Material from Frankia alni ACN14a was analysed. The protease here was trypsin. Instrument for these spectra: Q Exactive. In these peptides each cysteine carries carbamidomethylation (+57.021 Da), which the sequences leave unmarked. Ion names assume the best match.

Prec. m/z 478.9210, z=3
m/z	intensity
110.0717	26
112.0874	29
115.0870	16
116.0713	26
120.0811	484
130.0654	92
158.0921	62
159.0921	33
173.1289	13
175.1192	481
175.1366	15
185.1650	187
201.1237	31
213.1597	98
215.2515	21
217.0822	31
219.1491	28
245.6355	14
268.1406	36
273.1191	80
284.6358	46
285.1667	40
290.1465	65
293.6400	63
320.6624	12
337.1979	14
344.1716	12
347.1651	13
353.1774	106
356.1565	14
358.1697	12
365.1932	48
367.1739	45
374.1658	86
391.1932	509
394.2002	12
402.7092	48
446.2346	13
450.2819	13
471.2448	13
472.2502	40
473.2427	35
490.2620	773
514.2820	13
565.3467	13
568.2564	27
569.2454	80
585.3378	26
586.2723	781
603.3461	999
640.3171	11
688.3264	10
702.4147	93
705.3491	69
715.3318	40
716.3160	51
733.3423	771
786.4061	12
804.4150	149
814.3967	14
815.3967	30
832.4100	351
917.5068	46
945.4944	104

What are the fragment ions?
603.3461 (y_5), 586.2723 (b_4), 490.2620 (y_4), 733.3423 (b_5), 391.1932 (y_3), 120.0811 (imm(F)), 175.1192 (y_1), 832.4100 (b_6), 185.1650 (int(VL-CO)), 804.4150 (a_6), 945.4944 (b_7), 213.1597 (int(VL)), 702.4147 (y_6), 374.1658 (y_3-NH3), 273.1191 (y_2-NH3), 569.2454 (b_4-NH3), 705.3491 (a_5), 290.1465 (y_2), 293.6400 (b_4++), 158.0921 (y_1-NH3), 716.3160 (b_5-NH3), 284.6358 (b_4-H2O++), 367.1739 (b_5++), 285.1667 (b_2), 472.2502 (y_4-H2O), 715.3318 (b_5-H2O), 268.1406 (b_2-NH3), 159.0921 (imm(W)), 201.1237 (int(VT)), 217.0822 (int(TD)), 112.0874 (imm(R-NH3)), 585.3378 (y_5-H2O), 245.6355 (y_4++), 814.3967 (b_6-H2O), 173.1289 (int(VT-CO)), 471.2448 (b_3), 358.1697 (b_5-H2O++)

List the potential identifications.
QRWDFVLVTDR
Est. probability: 99%

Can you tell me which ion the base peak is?
The ion y_5 gives the peak at m/z 603.3461; it corresponds to the last 5 residues (LVTDR), charge 1+.

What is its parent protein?
NADH dehydrogenase/NAD(P)H nitroreductase (FRAAL2428, Q0RN18), residues 43 to 53.